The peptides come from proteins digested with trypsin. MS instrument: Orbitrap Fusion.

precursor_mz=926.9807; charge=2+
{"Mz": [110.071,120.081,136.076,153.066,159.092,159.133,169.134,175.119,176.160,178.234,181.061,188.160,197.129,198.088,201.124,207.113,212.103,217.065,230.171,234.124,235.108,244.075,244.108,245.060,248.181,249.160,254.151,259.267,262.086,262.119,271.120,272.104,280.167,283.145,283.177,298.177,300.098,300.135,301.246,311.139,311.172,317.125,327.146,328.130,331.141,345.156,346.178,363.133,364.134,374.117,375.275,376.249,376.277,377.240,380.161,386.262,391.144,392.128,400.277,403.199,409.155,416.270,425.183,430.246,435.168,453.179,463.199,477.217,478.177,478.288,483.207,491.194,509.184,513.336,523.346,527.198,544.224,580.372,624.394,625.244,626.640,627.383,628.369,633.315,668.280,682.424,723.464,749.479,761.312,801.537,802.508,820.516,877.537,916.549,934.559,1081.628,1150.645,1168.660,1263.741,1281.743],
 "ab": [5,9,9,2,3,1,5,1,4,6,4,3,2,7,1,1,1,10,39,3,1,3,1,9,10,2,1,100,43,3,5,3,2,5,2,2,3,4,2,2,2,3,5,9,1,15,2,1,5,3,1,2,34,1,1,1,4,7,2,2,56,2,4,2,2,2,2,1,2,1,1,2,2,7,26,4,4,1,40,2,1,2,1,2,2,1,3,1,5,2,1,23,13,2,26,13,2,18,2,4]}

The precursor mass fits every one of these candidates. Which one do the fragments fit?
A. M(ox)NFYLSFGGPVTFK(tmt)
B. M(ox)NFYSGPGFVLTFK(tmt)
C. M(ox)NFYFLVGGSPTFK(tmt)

Select A (M(ox)NFYLSFGGPVTFK(tmt)). Totals of matched b and y ions: 12 for A, 6 for B and 6 for C.

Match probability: 0.99
Peak identities:
* 120.081 = Imm-F
* 136.076 = Imm-Y
* 169.134 = internal PV-CO
* 197.129 = internal PV
* 198.088 = b2-CH4SO
* 201.124 = internal LS
* 207.113 = internal SF-CO
* 212.103 = internal GGP
* 230.171 = tag ion
* 234.124 = internal NF-CO
* 235.108 = internal SF
* 244.075 = b2-H2O
* 245.060 = b2-NH3
* 254.151 = internal GPV
* 262.086 = b2
* 262.119 = internal NF
* 280.167 = internal PVT-H2O
* 283.145 = internal FY-CO
* 298.177 = internal PVT
* 311.139 = internal FY
* 311.172 = internal GGPV
* 345.156 = b3-CH4SO
* 376.277 = y1
* 391.144 = b3-H2O
* 392.128 = b3-NH3
* 409.155 = b3
* 425.183 = internal NFY
* 523.346 = y2
* 624.394 = y3
* 668.280 = b5-NH3
* 723.464 = y4
* 802.508 = y5-H2O
* 820.516 = y5
* 877.537 = y6
* 916.549 = y7-H2O
* 934.559 = y7
* 1081.628 = y8
* 1150.645 = y9-H2O
* 1168.660 = y9
* 1263.741 = y10-H2O
* 1281.743 = y10